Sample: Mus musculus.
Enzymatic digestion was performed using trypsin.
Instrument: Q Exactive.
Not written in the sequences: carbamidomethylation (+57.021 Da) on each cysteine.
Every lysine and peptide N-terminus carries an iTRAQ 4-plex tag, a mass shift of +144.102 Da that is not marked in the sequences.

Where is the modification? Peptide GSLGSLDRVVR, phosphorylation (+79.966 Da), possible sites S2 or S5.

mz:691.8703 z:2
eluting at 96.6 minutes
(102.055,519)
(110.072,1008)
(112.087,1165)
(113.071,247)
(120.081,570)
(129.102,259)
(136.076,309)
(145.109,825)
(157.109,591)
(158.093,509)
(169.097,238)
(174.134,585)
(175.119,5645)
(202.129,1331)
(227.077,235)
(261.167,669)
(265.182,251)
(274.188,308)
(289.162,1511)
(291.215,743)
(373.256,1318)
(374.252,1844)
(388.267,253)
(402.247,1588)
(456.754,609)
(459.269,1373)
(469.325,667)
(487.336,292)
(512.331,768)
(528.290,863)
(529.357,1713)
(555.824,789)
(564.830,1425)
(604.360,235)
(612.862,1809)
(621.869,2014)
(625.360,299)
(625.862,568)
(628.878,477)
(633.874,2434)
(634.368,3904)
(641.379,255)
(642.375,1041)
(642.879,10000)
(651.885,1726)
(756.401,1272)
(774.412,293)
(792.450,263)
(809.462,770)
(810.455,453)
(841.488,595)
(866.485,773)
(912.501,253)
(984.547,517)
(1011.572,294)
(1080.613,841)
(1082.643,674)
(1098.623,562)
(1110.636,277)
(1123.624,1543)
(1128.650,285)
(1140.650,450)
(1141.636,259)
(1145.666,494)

A fit to b2+ at 289.162, b3+ at 402.247 and b4+ at 459.269 is obtained with S5 and not with S2. S5 bears the modification, and the peptide is GSLGS(ph)LDRVVR.

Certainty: 99%
Fragment assignments:
- 175.119: y1+
- 274.188: y2+
- 373.256: y3+
- 529.357: y4+
- 202.129: b1+
- 289.162: b2+
- 402.247: b3+
- 459.269: b4+
- 157.109: y1-H2O+
- 158.093: y1-NH3+
- 512.331: y4-NH3+
- 528.290: b5-H3PO4+
- 641.379: b6-H3PO4+
- 756.401: b7-H3PO4+
- 912.501: b8-H3PO4+
- 456.754: b8-H3PO4++
- 1011.572: b9-H3PO4+
- 1110.636: b10-H3PO4+
- 555.824: b10-H3PO4++
- 174.134: a1+
- 261.167: a2+
- 374.252: a3+
- 642.879: precursor-H3PO4++
- 112.087: Imm-R-NH3
- 145.109: intact tag